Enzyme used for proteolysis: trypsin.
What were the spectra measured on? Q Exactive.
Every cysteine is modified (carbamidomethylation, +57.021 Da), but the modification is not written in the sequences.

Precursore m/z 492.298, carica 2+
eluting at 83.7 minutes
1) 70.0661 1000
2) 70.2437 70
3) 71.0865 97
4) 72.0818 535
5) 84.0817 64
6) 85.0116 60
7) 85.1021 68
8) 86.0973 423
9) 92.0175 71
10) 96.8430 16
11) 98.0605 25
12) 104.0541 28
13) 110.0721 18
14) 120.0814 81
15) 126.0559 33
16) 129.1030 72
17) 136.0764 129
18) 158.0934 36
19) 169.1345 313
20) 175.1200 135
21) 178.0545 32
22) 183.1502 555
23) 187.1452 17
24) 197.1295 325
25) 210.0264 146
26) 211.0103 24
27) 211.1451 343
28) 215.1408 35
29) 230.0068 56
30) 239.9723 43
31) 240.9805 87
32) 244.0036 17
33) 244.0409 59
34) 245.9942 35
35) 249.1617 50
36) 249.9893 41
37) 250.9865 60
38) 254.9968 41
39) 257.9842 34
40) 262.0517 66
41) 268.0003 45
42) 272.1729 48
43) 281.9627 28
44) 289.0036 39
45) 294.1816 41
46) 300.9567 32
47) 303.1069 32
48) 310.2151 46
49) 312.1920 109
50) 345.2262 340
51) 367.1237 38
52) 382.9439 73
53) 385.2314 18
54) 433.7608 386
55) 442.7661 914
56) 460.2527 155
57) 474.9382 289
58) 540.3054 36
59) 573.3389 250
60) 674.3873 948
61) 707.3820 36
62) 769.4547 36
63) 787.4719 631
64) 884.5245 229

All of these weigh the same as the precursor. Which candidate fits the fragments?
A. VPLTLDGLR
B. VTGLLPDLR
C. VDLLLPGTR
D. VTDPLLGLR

(A)

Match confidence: very high
Peak annotations:
imm. P	70.07
imm. V	72.08
imm. L/I	86.10
y1-NH3	158.09
a2	169.13
y1	175.12
int PL-CO	183.15
int LT-CO	187.15
b2	197.13
int PL	211.15
int LT	215.14
int PLT-H2O	294.18
b3	310.22
int PLT	312.19
y3	345.23
y7-H2O++	385.23
y8-H2O++	433.76
y8++	442.77
y4	460.25
int PLTLD	540.31
y5	573.34
y6	674.39
y7-H2O	769.45
y7	787.47
y8	884.52